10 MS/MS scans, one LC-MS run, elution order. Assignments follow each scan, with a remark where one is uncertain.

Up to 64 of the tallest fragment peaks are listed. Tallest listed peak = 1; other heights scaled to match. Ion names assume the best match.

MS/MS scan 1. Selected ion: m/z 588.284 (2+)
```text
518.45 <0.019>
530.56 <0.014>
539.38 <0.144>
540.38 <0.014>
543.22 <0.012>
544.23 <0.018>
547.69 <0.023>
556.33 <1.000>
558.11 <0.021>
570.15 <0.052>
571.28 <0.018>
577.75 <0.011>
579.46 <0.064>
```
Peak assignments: 579.46 is parent-H2O 2+
Best match: [TMT6plex]-M[Oxidation]C[Carbamidomethyl]HNVNR 0.60

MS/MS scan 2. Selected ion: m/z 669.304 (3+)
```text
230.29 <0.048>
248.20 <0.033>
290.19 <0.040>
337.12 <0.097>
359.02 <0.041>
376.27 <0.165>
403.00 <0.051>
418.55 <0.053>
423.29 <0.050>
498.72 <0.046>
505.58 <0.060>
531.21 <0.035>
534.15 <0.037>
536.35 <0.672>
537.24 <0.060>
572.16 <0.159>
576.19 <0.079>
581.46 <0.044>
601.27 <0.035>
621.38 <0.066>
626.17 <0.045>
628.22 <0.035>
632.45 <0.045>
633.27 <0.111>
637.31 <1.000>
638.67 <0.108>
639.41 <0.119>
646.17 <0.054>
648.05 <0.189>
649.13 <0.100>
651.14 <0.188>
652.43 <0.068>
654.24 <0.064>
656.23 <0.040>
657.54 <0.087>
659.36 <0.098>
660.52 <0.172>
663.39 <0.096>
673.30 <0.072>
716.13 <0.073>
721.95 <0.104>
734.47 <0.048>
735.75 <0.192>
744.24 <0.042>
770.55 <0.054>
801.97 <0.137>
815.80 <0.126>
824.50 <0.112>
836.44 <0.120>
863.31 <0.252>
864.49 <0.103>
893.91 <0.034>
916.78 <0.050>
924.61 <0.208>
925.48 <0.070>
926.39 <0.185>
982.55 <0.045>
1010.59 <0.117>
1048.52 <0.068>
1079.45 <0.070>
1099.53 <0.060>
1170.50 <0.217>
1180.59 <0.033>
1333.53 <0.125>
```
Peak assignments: 536.35 is y_2 | 863.31 is b_6 | 1170.50 is b_8 | 735.75 is b_10 2+ | 376.27 is y_1 | 572.16 is y_6 2+ | 815.80 is b_11 2+ | 1333.53 is b_9 | 836.44 is y_4 | 1010.59 is b_7 | 824.50 is y_11 2+ | 633.27 is b_4 | 864.49 is b_6 isotope | 337.12 is y_3 2+ | 663.39 is parent-H2O 3+ | 576.19 is b_3 | 673.30 is y_3 | 537.24 is y_2 isotope | 423.29 is b_6-H2O 2+ | 734.47 is b_5 | 498.72 is y_5 2+
Best match: [TMT6plex]-EGC[Carbamidomethyl]GTEFC[Carbamidomethyl]YHC[Carbamidomethyl]K[TMT6plex] 0.99
Theoretical neutral mass: 2004.8898 Da | Organism: Homo sapiens

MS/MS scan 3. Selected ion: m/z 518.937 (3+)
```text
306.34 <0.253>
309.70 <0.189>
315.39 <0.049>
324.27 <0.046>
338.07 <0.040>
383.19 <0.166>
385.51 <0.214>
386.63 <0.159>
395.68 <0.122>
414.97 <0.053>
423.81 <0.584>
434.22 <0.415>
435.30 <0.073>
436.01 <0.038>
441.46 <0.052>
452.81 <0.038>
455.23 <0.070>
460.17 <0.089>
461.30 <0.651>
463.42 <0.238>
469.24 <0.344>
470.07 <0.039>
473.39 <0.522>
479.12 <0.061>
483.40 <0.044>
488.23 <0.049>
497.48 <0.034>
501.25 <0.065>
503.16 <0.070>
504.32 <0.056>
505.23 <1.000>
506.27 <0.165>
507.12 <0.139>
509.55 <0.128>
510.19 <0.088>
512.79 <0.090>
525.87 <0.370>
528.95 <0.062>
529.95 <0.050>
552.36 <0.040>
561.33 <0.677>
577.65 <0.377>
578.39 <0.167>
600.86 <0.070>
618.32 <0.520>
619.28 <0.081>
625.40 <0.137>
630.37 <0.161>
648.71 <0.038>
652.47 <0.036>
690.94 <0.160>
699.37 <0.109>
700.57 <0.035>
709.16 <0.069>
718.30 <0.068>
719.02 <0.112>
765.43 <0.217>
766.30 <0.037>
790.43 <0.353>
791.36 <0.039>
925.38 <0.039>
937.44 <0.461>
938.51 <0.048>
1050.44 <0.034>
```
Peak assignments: 505.23 is y_4 | 561.33 is b_8 2+ | 473.39 is a_3 | 618.32 is y_5 | 937.44 is b_6 | 434.22 is y_3 | 525.87 is b_7 2+ | 790.43 is b_5 | 469.24 is b_6 2+ | 463.42 is y_7 2+ | 765.43 is y_6 | 309.70 is y_5 2+ | 578.39 is y_9 2+ | 383.19 is y_6 2+ | 506.27 is y_4 isotope | 630.37 is b_4 | 690.94 is b_10 2+ | 625.40 is b_9 2+ | 395.68 is b_5 2+ | 460.17 is b_6-H2O 2+ | 619.28 is y_5 isotope | 435.30 is y_3 isotope | 501.25 is b_3 | 488.23 is y_4-NH3 | 938.51 is b_6 isotope | 483.40 is b_3-H2O | 552.36 is b_8-H2O 2+ | 791.36 is b_5 isotope | 925.38 is y_7 | 766.30 is y_6 isotope | 1050.44 is b_7
Best match: [TMT6plex]-LGTEC[Carbamidomethyl]FLAQMR 0.99
Theoretical neutral mass: 1553.7897 Da | Organism: Homo sapiens

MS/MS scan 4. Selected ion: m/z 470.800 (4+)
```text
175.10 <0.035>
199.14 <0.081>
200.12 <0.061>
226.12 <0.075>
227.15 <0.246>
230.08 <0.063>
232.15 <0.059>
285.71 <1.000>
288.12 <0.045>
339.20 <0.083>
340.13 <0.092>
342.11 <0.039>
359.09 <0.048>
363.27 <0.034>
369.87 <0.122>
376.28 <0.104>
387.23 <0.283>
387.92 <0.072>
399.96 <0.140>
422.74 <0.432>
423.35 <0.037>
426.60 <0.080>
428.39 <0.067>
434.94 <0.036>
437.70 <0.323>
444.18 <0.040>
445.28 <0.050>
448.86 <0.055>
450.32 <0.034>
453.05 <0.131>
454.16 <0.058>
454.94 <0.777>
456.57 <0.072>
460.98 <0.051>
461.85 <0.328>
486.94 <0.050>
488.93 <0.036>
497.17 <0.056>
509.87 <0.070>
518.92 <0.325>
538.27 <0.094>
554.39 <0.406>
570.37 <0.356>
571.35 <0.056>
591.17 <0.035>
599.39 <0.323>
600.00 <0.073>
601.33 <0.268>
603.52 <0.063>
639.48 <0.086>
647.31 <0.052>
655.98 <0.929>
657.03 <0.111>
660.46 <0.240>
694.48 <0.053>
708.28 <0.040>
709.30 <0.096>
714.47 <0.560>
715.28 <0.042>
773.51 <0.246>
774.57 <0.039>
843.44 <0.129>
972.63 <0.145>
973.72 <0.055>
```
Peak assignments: 285.71 is y_3 2+ | 655.98 is b_10 2+ | 454.94 is y_6 2+ | 422.74 is b_6 2+ | 554.39 is y_8 2+ | 570.37 is y_3 | 518.92 is y_7 2+ | 599.39 is b_9 2+ | 387.23 is b_5 2+ | 773.51 is b_5 | 660.46 is b_4 | 972.63 is b_7 | 376.28 is y_1 | 639.48 is y_10 2+ | 428.39 is a_2 | 603.52 is b_3 | 571.35 is y_3 isotope | 973.72 is b_7 isotope | 486.94 is b_7 2+ | 774.57 is b_5 isotope
Best match: [TMT6plex]-LLFGIAQPQLPPK[TMT6plex] 0.99
Theoretical neutral mass: 1879.1701 Da | Organism: Homo sapiens

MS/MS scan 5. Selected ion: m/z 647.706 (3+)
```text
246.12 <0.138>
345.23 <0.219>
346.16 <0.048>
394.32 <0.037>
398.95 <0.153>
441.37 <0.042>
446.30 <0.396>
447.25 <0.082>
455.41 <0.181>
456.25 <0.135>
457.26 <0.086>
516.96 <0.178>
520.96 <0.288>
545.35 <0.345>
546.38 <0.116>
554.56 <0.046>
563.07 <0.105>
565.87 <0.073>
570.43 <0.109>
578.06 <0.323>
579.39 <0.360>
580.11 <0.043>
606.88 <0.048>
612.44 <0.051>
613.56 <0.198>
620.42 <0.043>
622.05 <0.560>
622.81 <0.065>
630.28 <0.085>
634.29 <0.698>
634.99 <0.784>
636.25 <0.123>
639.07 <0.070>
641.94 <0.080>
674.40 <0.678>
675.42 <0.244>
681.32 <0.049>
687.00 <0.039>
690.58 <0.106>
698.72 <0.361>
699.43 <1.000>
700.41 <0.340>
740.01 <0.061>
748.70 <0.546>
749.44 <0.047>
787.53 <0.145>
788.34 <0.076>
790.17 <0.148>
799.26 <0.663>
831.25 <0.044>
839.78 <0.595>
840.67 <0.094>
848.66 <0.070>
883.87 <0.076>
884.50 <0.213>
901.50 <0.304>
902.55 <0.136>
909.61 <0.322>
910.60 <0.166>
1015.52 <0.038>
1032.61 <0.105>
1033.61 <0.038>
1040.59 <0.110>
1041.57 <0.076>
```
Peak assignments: 699.43 is b_4 | 634.29 is b_9 2+ | 674.40 is y_6 | 799.26 is b_12 2+ | 839.78 is b_13-H2O 2+ | 622.05 is y_11 2+ | 748.70 is b_11 2+ | 446.30 is y_4 | 698.72 is b_10 2+ | 545.35 is y_5 | 700.41 is b_4 isotope | 578.06 is b_8 2+ | 909.61 is b_6 | 901.50 is y_8 | 520.96 is b_7 2+ | 675.42 is y_6 isotope | 345.23 is y_3 | 884.50 is y_8-NH3 or b_14 2+ | 455.41 is b_6 2+ | 516.96 is y_9 2+ | 910.60 is b_6 isotope | 398.95 is b_5 2+ | 790.17 is b_12-H2O 2+ | 787.53 is y_7 | 246.12 is y_2 | 902.55 is y_8 isotope | 546.38 is y_5 isotope | 1040.59 is b_7 | 570.43 is b_3 | 1032.61 is y_9 | 447.25 is y_4 isotope | 641.94 is parent-H2O 3+ | 788.34 is y_7 isotope | 1041.57 is b_7 isotope | 848.66 is b_13 2+ | 1015.52 is y_9-NH3 | 1033.61 is y_9 isotope | 394.32 is y_7 2+
Best match: [TMT6plex]-QVLEPLMNLEVTVAR 0.99
Theoretical neutral mass: 1940.0968 Da | Organism: Homo sapiens

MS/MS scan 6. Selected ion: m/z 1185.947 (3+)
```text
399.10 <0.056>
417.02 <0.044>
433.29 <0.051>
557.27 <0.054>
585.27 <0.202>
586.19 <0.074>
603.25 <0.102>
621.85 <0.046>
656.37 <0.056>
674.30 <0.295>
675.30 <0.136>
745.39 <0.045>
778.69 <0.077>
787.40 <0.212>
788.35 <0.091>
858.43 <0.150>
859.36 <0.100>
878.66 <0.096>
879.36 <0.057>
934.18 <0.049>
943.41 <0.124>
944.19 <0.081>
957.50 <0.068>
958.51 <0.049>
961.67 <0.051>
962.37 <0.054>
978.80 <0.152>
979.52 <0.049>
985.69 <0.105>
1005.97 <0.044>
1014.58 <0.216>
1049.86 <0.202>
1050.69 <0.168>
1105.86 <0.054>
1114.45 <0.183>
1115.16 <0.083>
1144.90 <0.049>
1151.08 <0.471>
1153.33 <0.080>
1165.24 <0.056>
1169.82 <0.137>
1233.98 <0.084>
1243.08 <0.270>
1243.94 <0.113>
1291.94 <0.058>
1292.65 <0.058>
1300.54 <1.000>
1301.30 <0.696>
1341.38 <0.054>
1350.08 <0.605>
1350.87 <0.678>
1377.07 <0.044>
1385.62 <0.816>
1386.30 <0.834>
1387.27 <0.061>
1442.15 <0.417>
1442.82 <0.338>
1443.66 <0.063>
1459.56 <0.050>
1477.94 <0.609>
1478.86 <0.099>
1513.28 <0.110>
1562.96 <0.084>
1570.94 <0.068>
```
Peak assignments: 1300.54 is y_19 2+ | 1385.62 is y_21 2+ | 1350.08 is y_20 2+ | 1442.15 is y_22 2+ | 674.30 is b_6 | 1243.08 is y_18 2+ | 787.40 is b_7 | 585.27 is b_5-H2O | 1049.86 is y_15 2+ | 1114.45 is y_16 2+ | 978.80 is y_13 2+ | 858.43 is b_8 | 675.30 is b_6 isotope | 943.41 is y_12 2+ | 603.25 is b_5 | 859.36 is b_8 isotope | 878.66 is y_11 2+ | 788.35 is b_7 isotope | 1233.98 is y_18-H2O 2+ | 778.69 is y_9 2+ | 586.19 is b_5-H2O isotope | 957.50 is b_9 | 399.10 is b_4-H2O | 656.37 is b_6-H2O | 961.67 is y_22 3+ | 958.51 is b_9 isotope | 417.02 is b_4
Best match: [Acetyl]-ATDSWALAVDEQEAAAESLSNLHLK[TMT6plex]EEK[TMT6plex] 0.99
Theoretical neutral mass: 3554.8146 Da | Organism: Homo sapiens

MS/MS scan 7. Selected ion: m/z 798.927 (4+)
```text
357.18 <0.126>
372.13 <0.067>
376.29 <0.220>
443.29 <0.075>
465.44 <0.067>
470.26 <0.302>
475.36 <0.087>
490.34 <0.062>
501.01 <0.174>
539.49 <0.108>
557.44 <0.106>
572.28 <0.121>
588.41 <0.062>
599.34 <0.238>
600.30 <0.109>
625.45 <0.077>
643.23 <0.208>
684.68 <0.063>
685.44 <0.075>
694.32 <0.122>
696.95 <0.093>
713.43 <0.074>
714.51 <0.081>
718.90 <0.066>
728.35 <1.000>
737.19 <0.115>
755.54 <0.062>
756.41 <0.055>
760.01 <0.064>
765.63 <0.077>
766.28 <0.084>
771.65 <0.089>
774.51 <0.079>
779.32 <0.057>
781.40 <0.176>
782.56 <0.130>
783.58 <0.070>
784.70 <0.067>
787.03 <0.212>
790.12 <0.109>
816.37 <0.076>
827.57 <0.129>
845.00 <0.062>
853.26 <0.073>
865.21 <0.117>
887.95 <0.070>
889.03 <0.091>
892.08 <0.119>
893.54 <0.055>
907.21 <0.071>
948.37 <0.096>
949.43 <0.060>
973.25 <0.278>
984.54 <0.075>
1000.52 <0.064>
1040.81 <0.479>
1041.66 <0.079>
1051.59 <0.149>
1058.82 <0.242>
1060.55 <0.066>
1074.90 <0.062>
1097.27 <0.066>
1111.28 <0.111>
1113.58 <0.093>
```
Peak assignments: 1040.81 is y_19 2+ | 1058.82 is b_18 2+ | 357.18 is y_6 2+ | 694.32 is y_19 3+ | 892.08 is y_16 2+ | 539.49 is y_10 2+ | 948.37 is y_17 2+ | 1113.58 is b_9 | 816.37 is b_6 | 713.43 is y_6 | 1097.27 is y_20 2+ | 1060.55 is y_10-NH3 | 1000.52 is b_8
Best match: [TMT6plex]-STPDGELALPSIFSLSDRPPAVLPPC[Carbamidomethyl]AR 0.90
Theoretical neutral mass: 3191.6852 Da | Organism: Homo sapiens

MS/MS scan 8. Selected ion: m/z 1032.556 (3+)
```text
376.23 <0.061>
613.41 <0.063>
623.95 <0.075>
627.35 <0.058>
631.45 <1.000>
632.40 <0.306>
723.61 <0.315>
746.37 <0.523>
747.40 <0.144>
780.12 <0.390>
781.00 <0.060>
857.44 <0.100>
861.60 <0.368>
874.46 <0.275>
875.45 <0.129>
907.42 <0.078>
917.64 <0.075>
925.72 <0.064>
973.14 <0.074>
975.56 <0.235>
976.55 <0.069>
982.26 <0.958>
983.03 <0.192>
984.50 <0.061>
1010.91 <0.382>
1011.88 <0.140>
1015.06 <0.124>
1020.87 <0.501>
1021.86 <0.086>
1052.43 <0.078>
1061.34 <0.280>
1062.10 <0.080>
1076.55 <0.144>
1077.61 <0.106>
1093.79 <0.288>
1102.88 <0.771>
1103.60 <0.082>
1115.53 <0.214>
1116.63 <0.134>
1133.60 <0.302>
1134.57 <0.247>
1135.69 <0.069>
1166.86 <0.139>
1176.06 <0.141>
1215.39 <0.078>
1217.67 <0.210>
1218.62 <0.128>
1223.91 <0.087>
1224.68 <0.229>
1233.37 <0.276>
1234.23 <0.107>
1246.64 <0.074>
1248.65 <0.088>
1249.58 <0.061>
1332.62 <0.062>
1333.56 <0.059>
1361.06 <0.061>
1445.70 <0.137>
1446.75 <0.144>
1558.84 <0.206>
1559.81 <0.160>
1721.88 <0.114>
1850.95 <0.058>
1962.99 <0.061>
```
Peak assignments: 631.45 is y_4 | 982.26 is b_16 2+ | 1102.88 is b_19-H2O 2+ | 746.37 is y_5 | 780.12 is b_13 2+ | 1010.91 is b_17 2+ | 861.60 is b_14 2+ | 723.61 is b_12 2+ | 632.40 is y_4 isotope | 1133.60 is y_9 | 1061.34 is b_18 2+ | 1233.37 is b_21 2+ | 874.46 is y_6 | 1134.57 is y_9 isotope | 975.56 is y_7 | 1115.53 is y_9-H2O | 1217.67 is b_10 | 1558.84 is b_13 | 1559.81 is b_13 isotope | 747.40 is y_5 isotope | 1076.55 is y_8 | 1446.75 is b_12 isotope | 1176.06 is b_20 2+ | 1166.86 is b_20-H2O 2+ | 1445.70 is b_12 | 1116.63 is y_9-H2O isotope | 875.45 is y_6 isotope | 1218.62 is b_10 isotope | 1721.88 is b_14 | 1077.61 is y_8 isotope | 857.44 is y_6-NH3 | 623.95 is y_10 2+ | 1246.64 is y_10 | 973.14 is b_16-H2O 2+ | 976.55 is y_7 isotope | 925.72 is b_15 2+ | 613.41 is y_4-H2O | 1332.62 is b_11 | 376.23 is y_1 | 1962.99 is b_16 | 1333.56 is b_11 isotope | 627.35 is b_4
Best match: [TMT6plex]-LNGLSSDSTIDILYQLGTTQDPGTK[TMT6plex] 0.99
Theoretical neutral mass: 3094.6440 Da | Organism: Homo sapiens

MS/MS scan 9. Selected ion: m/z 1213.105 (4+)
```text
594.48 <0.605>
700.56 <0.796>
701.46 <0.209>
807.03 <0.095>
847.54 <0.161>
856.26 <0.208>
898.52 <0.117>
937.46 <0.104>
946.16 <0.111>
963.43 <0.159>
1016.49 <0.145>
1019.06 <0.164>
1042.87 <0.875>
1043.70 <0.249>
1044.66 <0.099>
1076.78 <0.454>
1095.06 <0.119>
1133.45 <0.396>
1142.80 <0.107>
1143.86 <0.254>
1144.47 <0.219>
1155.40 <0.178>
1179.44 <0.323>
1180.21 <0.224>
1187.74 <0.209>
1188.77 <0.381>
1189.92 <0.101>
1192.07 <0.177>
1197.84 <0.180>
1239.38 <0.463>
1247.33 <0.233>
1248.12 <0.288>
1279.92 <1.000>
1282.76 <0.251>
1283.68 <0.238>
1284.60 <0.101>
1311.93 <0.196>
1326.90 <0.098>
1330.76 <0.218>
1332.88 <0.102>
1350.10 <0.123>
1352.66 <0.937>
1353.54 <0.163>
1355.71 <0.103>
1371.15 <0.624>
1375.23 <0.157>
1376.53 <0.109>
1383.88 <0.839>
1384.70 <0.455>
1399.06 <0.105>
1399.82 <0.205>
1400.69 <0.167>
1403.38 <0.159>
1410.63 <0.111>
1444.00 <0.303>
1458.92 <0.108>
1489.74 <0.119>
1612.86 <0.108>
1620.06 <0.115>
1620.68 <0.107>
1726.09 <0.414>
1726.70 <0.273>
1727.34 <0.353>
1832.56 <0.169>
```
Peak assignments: 1042.87 is y_16 2+ | 1383.88 is b_22 2+ | 700.56 is y_10 2+ | 1076.78 is b_16 2+ | 1726.09 is b_28 2+ | 1133.45 is b_17 2+ | 1179.44 is y_19 2+ | 1143.86 is y_18 2+ | 1282.76 is b_20 2+ | 1247.33 is b_19 2+ | 1187.74 is y_8 | 856.26 is y_13 2+ | 1399.82 is y_10 | 1197.84 is b_18 2+ | 1400.69 is y_10 isotope | 1019.06 is b_15 2+ | 847.54 is b_12 2+ | 963.43 is b_6 | 1350.10 is y_22 2+ | 1620.06 is b_26 2+ | 937.46 is y_14 2+
Best match: [TMT6plex]-REMDSDIETMQQTIEDLEVASDPLYVPDPDPTK[TMT6plex]FPVNR 0.90
Theoretical neutral mass: 4848.3880 Da | Organism: Homo sapiens

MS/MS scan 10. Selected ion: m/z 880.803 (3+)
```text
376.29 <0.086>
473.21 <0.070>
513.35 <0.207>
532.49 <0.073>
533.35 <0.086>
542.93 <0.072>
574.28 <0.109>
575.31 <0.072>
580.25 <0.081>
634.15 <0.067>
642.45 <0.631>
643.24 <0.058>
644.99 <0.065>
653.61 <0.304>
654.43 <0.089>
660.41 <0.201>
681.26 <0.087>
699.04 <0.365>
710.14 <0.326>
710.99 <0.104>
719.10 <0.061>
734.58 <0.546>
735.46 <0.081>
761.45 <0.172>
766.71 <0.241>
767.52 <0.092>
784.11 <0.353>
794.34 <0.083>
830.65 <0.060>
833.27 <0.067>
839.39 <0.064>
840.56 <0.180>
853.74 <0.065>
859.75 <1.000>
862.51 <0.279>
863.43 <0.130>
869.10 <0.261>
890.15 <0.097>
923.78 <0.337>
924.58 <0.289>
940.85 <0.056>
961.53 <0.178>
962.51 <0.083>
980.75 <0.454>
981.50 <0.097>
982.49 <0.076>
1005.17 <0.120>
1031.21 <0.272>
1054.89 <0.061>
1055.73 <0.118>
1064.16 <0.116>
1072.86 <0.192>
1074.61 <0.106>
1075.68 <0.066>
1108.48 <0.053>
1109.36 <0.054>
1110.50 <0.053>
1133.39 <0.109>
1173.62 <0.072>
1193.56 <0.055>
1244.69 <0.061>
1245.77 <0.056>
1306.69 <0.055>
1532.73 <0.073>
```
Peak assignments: 642.45 is b_9 2+ or y_3-H2O | 734.58 is b_11 2+ | 699.04 is b_10 2+ | 784.11 is b_12 2+ | 862.51 is y_5 | 513.35 is y_2 | 660.41 is y_3 | 840.56 is b_13 2+ | 961.53 is y_6 | 761.45 is y_4 | 863.43 is y_5 isotope | 1055.73 is b_17-H2O 2+ | 1133.39 is b_18 2+ | 1074.61 is y_7 | 890.15 is b_14 2+ | 376.29 is y_1 | 962.51 is y_6 isotope | 1173.62 is y_8 | 1075.68 is y_7 isotope | 1244.69 is y_9 | 1245.77 is y_9 isotope
Best match: [TMT6plex]-M[Oxidation]MC[Carbamidomethyl]SSLEQALAVLVTTFHK[TMT6plex] 0.75 / [TMT6plex]-MM[Oxidation]C[Carbamidomethyl]SSLEQALAVLVTTFHK[TMT6plex] 0.15
Organism: Homo sapiens

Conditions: organism=Homo sapiens. The sample: fraction: 17. Peptides were produced with trypsin as the protease. MS/MS on Orbitrap Fusion Lumos, fragmentation by CID. Expect fragment mass errors of up to 0.5 m/z.